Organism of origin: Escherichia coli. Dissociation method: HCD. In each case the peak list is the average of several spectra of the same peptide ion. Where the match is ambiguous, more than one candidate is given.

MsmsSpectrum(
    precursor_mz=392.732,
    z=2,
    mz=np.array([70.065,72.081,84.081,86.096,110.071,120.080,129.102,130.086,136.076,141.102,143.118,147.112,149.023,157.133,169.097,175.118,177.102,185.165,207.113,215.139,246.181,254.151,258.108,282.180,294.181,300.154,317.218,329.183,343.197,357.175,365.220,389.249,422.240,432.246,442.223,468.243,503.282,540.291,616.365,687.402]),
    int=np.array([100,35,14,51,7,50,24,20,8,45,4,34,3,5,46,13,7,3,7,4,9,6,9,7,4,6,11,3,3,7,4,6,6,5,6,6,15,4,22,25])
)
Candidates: {"PAIADAVK": "99%"}
Mods: none
Elemental formula: C35H61N9O11
Explained intensity: 76%
Peak assignments: 70.065 imm P | 72.081 imm V | 84.081 imm K-NH3 | 86.096 imm L/I | 129.102 y1-H2O | 130.086 y1-NH3 | 141.102 a2 | 147.112 y1 | 169.097 b2 | 246.181 y2 | 258.108 internal-ADA | 282.180 b3 | 300.154 internal-IAD | 317.218 y3 | 357.175 internal-ADAV | 432.246 y4 | 468.243 b5 | 503.282 y5 | 616.365 y6 | 687.402 y7